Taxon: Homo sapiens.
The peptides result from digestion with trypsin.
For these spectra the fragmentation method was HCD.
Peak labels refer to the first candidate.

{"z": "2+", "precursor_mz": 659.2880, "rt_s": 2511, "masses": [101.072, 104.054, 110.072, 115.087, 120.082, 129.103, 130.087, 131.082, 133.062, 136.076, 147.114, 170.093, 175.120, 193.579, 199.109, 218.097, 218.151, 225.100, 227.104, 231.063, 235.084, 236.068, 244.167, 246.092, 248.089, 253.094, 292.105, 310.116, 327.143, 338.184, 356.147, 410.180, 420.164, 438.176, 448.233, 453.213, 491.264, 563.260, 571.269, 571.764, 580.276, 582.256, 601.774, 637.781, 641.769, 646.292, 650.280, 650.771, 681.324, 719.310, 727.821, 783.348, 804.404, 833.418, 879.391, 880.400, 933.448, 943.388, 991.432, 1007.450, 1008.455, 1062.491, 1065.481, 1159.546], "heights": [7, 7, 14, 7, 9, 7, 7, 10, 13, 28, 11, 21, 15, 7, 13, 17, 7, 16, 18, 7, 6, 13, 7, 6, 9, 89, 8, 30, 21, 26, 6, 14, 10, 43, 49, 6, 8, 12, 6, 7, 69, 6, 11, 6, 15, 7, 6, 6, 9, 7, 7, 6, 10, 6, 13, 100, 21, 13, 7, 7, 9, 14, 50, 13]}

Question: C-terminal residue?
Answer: Arginine, symbol R.

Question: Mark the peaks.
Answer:
* 175.120 = y1
* 448.233 = y3
* 563.260 = y4
* 783.348 = y6
* 880.400 = y7
* 1008.455 = y8
* 1065.481 = y9
* 601.774 = y10(2+)
* 253.094 = b2
* 310.116 = b3
* 438.176 = b4
* 991.432 = y8-NH3
* 235.084 = b2-H2O
* 292.105 = b3-H2O
* 420.164 = b4-H2O
* 225.100 = a2
* 410.180 = a4
* 650.280 = precursor-H2O(2+)
* 650.771 = precursor-NH3(2+)
* 101.072 = Imm-Q
* 110.072 = Imm-H
* 136.076 = Imm-Y

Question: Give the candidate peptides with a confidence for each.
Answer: {"DHGQPGYN(+0.98)SWR": "high"}

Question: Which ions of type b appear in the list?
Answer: b2, b3 and b4.